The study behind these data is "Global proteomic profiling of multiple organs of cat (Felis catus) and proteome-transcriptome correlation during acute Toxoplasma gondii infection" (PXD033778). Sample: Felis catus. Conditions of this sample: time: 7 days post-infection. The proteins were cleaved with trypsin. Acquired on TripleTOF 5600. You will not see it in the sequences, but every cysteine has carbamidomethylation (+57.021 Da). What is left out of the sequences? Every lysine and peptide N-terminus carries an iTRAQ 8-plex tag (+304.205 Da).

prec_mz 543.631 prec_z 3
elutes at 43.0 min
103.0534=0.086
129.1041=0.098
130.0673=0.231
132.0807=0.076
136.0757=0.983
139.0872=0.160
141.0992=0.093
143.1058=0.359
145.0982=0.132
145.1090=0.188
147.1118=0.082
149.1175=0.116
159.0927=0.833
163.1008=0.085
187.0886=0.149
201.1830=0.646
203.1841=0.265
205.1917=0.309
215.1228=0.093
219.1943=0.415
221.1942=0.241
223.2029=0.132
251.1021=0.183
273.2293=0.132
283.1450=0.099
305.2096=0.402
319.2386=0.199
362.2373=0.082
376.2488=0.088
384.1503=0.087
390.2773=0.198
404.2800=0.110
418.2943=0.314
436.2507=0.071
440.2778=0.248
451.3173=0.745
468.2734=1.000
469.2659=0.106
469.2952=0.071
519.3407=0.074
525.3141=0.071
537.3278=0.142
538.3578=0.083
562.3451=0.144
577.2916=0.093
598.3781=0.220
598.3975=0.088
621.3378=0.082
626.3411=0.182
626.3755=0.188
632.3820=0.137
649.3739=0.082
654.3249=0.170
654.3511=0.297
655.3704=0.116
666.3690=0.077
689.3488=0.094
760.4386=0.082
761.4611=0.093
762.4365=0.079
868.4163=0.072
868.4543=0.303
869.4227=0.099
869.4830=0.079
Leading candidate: YWVDYFK [fairly confident, 95%]
Chemical formula: C67[13C]14H113N15[15N]2O18
Calculated monoisotopic mass: 1627.8860 Da
Explained intensity: 39%
Bond coverage: 5 of 6
Protein: Neutral cholesterol ester hydrolase 1 (NCEH1, A0ABI7WPK8)
Position in protein: 251-257
Organism: Felis catus
Explained peaks: 468.2734 [b1] | 136.0757 [immonium Y] | 159.0927 [immonium W] | 451.3173 [y1] | 305.2096 [intact tag] | 868.4543 [b4] | 654.3511 [b2] | 440.2778 [a1] | 598.3781 [y2] | 761.4611 [y3]